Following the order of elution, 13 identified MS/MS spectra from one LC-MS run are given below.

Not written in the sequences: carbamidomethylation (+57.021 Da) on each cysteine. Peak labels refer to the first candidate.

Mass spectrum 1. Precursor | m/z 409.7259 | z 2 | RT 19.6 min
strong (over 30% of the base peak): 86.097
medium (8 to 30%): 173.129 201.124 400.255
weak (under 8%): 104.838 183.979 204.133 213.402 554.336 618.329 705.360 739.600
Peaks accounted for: {"y2 +GK": 204.133, "y4 +PV": 400.255, "y6 +AM[Oxidation]": 618.329, "y7 +S": 705.360, "b2 +IS": 201.124, "a2": 173.129, "imm(L/I)": 86.097}
Peptide: ISAM[Oxidation]PVGK (almost certain, 99%)
Share of listed intensity explained: 84%; Precursor neutral mass: 817.437 Da

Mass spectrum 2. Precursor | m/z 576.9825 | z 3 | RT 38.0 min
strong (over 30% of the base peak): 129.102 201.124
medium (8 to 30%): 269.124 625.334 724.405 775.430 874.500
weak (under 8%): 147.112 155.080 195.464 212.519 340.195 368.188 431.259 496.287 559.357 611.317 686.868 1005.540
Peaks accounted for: {"y1 +K": 147.112, "y4 +GQV": 431.259, "y5 +K": 559.357, "y7 +TD": 775.430, "y8 +V": 874.500, "y9 +M": 1005.540, "y13^2+": 686.868, "b6": 625.334, "b7 +V": 724.405, "y1-18": 129.102, "a2": 201.124, "int(PG)": 155.080, "int(PGN)": 269.124}
Peptide: DIKPGNVMVTDKGQVK (almost certain, 99%)
Share of listed intensity explained: 88%; Precursor neutral mass: 1727.926 Da

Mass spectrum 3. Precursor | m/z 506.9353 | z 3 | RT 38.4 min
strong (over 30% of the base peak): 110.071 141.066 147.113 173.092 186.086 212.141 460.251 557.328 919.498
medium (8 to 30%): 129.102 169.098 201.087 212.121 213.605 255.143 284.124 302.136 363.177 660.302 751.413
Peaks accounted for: {"y1 +K": 147.113, "y5": 557.328, "y7 +GH": 751.413, "y9 +PA": 919.498, "y9^2+": 460.251, "b3 +GGA": 186.086, "y1-18": 129.102, "int(PA)": 169.098, "int(TA)": 173.092, "int(AE)": 201.087, "int(AET-18)": 284.124, "int(AET)": 302.136, "int(PAGH)": 363.177, "imm(H)": 110.071}
Peptide: GGAETALPAGHPAELK (highly likely, 90%)
Share of listed intensity explained: 77%; Protein match: FHA domain-containing protein (F6W70_12150, A0AAD3X102); Precursor neutral mass: 1517.784 Da

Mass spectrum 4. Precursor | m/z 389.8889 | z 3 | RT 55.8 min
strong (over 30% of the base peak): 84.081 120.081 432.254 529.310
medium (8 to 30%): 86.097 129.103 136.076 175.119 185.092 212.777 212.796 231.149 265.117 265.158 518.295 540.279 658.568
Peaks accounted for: {"y1 +R": 175.119, "y4 +SLG": 432.254, "y5 +P": 529.310, "y5^2+": 265.158, "b4": 540.279, "int(PS)": 185.092, "int(TY)": 265.117, "imm(K-17)": 84.081, "imm(L/I)": 86.097, "imm(F)": 120.081, "imm(Y)": 136.076}
Peptide: KTYFVPSLGR (highly likely, 90%)
Share of listed intensity explained: 86%; Precursor neutral mass: 1166.645 Da

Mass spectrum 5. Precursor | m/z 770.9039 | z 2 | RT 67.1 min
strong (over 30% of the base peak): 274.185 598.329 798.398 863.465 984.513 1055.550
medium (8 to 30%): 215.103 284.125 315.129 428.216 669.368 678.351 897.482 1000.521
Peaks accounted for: {"y6": 598.329, "y7 +A": 669.368, "y9 +VE": 897.482, "y10 +S": 984.513, "y11 +A": 1055.550, "b2 +DV": 215.103, "b3-18": 284.125}
Peptide: DVSLAASVEAPASAPR (highly likely, 90%)
Share of listed intensity explained: 41%; Protein match: ATP-dependent zinc metalloprotease FtsH (ftsH, A0ACD4B7K3); Precursor neutral mass: 1539.793 Da

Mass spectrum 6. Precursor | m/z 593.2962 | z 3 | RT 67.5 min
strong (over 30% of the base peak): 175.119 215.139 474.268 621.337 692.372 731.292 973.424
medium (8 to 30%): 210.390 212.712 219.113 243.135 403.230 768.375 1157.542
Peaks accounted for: {"y1 +R": 175.119, "y3 +ID": 403.230, "y4 +A": 474.268, "y5 +F": 621.337, "y6 +A": 692.372, "y14^2+": 768.375, "b2 +IE": 243.135, "b9": 973.424, "b11 +LA": 1157.542, "a2": 215.139, "int(AF)": 219.113}
Peptide: IEEGRTDGDLAFAIDR (highly likely, 90%)
Share of listed intensity explained: 88%; Protein match: Phosphate ABC transporter substrate-binding protein PstS (pstS, A0ACD4B4D9); Precursor neutral mass: 1776.867 Da

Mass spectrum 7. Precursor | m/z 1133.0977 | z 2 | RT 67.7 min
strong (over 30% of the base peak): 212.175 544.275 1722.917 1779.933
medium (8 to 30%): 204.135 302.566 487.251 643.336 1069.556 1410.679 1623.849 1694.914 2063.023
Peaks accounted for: {"y2 +GK": 204.135, "y5 +PAD": 487.251, "y6 +G": 544.275, "y7 +V": 643.336, "b11": 1069.556, "b14 +PED": 1410.679}
Peptide: ANGSQVTVGVRPEDIVVGPADGK (highly likely, 90%)
Share of listed intensity explained: 44%; Precursor neutral mass: 2264.181 Da

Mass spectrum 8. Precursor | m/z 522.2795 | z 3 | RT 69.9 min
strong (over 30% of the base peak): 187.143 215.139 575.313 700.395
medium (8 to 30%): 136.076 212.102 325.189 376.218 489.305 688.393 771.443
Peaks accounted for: {"y4": 376.218, "y5 +L": 489.305, "y7 +PN": 700.395, "y8 +A": 771.443, "b2 +TI": 215.139, "a2": 187.143, "int(PN)": 212.102, "int(PNL)": 325.189, "imm(Y)": 136.076}
Peptide: TIYSESIAPNLTAGK (highly likely, 90%)
Share of listed intensity explained: 84%; Protein match: Ketol-acid reductoisomerase (ilvC, A0ACD4B1R5); Precursor neutral mass: 1563.817 Da

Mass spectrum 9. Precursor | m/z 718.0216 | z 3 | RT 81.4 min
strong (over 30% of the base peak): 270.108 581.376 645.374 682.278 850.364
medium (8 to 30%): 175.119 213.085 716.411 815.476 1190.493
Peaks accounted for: {"y1 +R": 175.119, "y5": 645.374, "y6 +A": 716.411, "y7 +V": 815.476, "b7": 682.278, "b9 +PA": 850.364, "b13": 1190.493, "y5-64": 581.376, "int(PD)": 213.085, "int(PDG)": 270.108}
Peptide: HVDGSEGPAPDGAFVAPM[Oxidation]LLR (highly likely, 90%)
Share of listed intensity explained: 100%; Precursor neutral mass: 2151.043 Da

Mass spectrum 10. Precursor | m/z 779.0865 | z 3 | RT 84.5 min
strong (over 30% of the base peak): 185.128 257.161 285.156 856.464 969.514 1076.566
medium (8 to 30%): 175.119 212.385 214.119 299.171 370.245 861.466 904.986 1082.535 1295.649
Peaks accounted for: {"y1 +R": 175.119, "y7": 856.464, "y15^2+": 861.466, "y16^2+ +S": 904.986, "y17^2+ +E": 969.514, "b2 +IA": 185.128, "b4 +GG": 299.171, "y2-17": 257.161, "int(GGV)": 214.119, "int(AGGV)": 285.156}
Peptide: IAGGVESPTVSPLRDPEWVAVR (highly likely, 90%)
Share of listed intensity explained: 76%; Protein match: ATP phosphoribosyltransferase (hisG, A0AAJ5VED9); Precursor neutral mass: 2334.238 Da

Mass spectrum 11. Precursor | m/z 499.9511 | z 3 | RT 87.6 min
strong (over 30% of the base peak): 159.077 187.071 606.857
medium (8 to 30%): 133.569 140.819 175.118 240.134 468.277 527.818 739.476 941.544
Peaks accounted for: {"y1 +R": 175.118, "y8": 941.544, "y9^2+ +L": 527.818, "y11^2+ +SA": 606.857, "b2 +DA": 187.071, "a2": 159.077}
Peptide: DAVSALTLLEGRPR (highly likely, 90%)
Share of listed intensity explained: 83%; Precursor neutral mass: 1496.831 Da

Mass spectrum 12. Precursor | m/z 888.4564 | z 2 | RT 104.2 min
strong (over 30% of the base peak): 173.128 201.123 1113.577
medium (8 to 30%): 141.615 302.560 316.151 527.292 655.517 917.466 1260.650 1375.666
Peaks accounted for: {"y8": 917.466, "y10 +PV": 1113.577, "y11 +F": 1260.650, "y12 +D": 1375.666, "b2 +TV": 201.123, "a2": 173.128, "int(SLD)": 316.151}
Peptide: TVSLDFPVIDNDELAK (highly likely, 90%)
Share of listed intensity explained: 82%; Precursor neutral mass: 1774.898 Da

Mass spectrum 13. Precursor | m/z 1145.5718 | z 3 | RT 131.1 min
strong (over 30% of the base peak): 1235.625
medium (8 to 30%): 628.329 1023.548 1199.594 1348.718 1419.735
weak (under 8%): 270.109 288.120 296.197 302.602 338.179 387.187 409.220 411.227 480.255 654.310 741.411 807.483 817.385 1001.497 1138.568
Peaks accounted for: {"y2 +YR": 338.179, "y3 +A": 409.220, "y4 +A": 480.255, "y7 +TLL": 807.483, "y9 +TD": 1023.548, "y10 +D": 1138.568, "y11 +P": 1235.625, "y12 +L": 1348.718, "y13 +A": 1419.735, "b3 +DTA": 288.120, "b4 +V": 387.187, "b6 +QL": 628.329, "b7 +I": 741.411, "b12": 1199.594, "b3-18": 270.109, "int(PVV)": 296.197, "int(PVVDDQ)": 654.310}
Peptide: DTAVQLIDQSGAPVVDDQYALPDTDTLLAAYR (highly likely, 90%)
Share of listed intensity explained: 94%; Protein match: 2-oxoisovalerate dehydrogenase subunit alpha (MLI01_12640, A0A4Y4B6F8); Precursor neutral mass: 3433.694 Da

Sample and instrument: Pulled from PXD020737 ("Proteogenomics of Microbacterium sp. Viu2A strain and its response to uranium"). The biological source of the sample is Microbacterium sp. Shotgun proteomics of the bacterium Microbacterium sp. Viu2A exposed to 10 µM uranyl nitrate versus an unexposed control. Cells were sampled 30 min, 4 h and 24 h after exposure, and proteins were identified against a database derived from the strain's complete genome. Proteins separated briefly by SDS-PAGE, excised as polyacrylamide bands, trypsin-digested; peptides analysed by nanoLC-MS/MS on a Q Exactive HF with a 180-min gradient. The sample: strain: Viu2A. The protease here was trypsin. Mass spectrometer: Q Exactive HF.